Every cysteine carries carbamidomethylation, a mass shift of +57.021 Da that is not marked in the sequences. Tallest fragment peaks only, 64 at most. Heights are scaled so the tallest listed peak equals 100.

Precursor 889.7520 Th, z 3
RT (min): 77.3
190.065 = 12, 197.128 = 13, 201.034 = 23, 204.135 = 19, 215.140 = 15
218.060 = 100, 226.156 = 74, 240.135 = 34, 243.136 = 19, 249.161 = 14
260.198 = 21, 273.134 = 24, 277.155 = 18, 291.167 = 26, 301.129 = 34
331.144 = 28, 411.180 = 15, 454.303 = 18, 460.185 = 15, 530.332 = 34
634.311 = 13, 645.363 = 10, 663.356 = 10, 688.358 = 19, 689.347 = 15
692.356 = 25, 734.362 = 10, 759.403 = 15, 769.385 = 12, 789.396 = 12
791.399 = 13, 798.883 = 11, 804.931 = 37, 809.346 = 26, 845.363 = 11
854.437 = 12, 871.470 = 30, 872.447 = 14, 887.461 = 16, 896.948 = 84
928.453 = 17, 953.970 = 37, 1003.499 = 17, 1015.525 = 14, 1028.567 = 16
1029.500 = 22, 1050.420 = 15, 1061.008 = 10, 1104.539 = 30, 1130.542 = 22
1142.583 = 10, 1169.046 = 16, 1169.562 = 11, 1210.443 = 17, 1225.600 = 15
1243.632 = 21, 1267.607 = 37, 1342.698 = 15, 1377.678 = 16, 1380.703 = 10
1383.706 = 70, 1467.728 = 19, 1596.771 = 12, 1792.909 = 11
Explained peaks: 260.198: y_2 | 530.332: y_5 | 645.363: y_6 | 759.403: y_8 | 887.461: y_10 | 1015.525: y_11 | 1130.542: y_12 | 1267.607: y_13 | 634.311: y_13 2+ | 1380.703: y_14 | 1467.728: y_15 | 734.362: y_15 2+ | 1596.771: y_16 | 798.883: y_16 2+ | 1792.909: y_18 | 896.948: y_18 2+ | 953.970: y_19 2+ | 1003.499: y_20 2+ | 1061.008: y_21 2+ | 1104.539: y_22 2+ | 1169.046: y_23 2+ | 1225.600: y_24 2+ | 218.060: b_2 | 331.144: b_3 | 460.185: b_4 | 190.065: a_2 | 197.128: int(PV) | 215.140: int(LE-CO) | 243.136: int(LE)
Candidate sequences:
1. GCLESDVNPVESIHDQGAGGN[+0.9840]GNVLK - 98%
PTMs: deamidation on N21 | Chemical formula: C109H175N33O43S | Bond coverage: 18 of 25 | Protein's organism: Bombyx mori | Order not fixed by the main ion series: G1-C2, P9-V10, G17-A18, G22-V24, L25-K26

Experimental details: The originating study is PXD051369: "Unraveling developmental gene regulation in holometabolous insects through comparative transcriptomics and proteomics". Sample: Bombyx mori. Sample conditions: material: whole animal; time: pupa, day 3 post-pupation; stage: pupa. Proteins were cut into peptides with trypsin. Fragmentation was carried out by HCD, with Orbitrap Exploris 480 as the instrument.